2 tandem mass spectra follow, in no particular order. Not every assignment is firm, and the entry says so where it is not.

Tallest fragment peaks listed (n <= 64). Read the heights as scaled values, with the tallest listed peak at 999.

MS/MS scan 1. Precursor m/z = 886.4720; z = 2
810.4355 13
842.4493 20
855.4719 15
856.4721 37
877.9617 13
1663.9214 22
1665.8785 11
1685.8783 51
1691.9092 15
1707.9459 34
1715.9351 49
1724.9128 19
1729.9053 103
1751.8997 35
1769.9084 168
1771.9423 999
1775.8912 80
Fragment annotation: no ion series assigned
Peptide call: not identified

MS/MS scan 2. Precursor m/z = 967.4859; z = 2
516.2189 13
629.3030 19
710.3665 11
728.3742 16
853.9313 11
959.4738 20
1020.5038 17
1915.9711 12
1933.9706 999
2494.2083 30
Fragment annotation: no ion series assigned
Peptide call: not identified

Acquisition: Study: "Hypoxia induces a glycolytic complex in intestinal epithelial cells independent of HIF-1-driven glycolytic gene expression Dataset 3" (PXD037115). The sample was prepared from Homo sapiens. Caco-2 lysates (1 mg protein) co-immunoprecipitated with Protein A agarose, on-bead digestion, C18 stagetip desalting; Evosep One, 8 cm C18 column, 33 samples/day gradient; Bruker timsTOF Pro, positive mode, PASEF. The digestion used trypsin. Peaks come from MaxQuant's processed lists, in which most multiply charged fragments are given as 1+.